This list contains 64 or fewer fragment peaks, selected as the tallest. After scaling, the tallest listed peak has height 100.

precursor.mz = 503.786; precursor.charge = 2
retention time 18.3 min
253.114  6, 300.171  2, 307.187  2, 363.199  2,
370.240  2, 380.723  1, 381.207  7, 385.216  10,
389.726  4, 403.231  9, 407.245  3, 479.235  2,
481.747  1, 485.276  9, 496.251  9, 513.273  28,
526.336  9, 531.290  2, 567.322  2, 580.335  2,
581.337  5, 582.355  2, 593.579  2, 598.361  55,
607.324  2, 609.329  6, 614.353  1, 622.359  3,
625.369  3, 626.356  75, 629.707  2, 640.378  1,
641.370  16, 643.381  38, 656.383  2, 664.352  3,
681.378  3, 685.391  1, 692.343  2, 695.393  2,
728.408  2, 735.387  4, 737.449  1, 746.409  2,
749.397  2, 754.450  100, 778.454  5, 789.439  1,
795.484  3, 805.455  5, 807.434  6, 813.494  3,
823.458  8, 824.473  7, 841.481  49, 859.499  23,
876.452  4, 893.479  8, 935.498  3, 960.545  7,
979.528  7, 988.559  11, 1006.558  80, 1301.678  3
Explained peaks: 754.450 [b(6)], 1006.558 [precursor], 626.356 [b(5)], 598.361 [a(5)], 841.481 [b(7)], 513.273 [b(4)], 385.216 [b(3)], 526.336 [int(RQIK)], 496.251 [b(4)-NH3], 485.276 [a(4)], 893.479 [y(7)], 823.458 [b(7)-H2O], 824.473 [b(7)-NH3], 381.207 [y(3)], 609.329 [b(5)-NH3], 253.114 [y(2)], 778.454 [y(6)], 876.452 [y(7)-NH3], 389.726 [y(6) 2+], 813.494 [a(7)], 622.359 [y(5)], 370.240 [int(QIK)], 363.199 [y(3)-H2O], 380.723 [y(6)-H2O 2+]
Best match: LDRQIKSF 99%
Mods: none | Theoretical neutral mass: 1005.5607 Da | Bond coverage: 7 of 7 | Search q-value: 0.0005 | Source protein: Spectrin alpha chain, non-erythrocytic 1 (SPTAN1, Q13813) | Neutral mass: 1005.557 Da | Order taken from the database: none

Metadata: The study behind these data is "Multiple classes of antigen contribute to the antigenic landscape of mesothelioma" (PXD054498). The analysed material came from Homo sapiens. Was there a digestion step? No, the peptides were measured without protease treatment. Data were collected on Bruker Daltonics timsTOF series.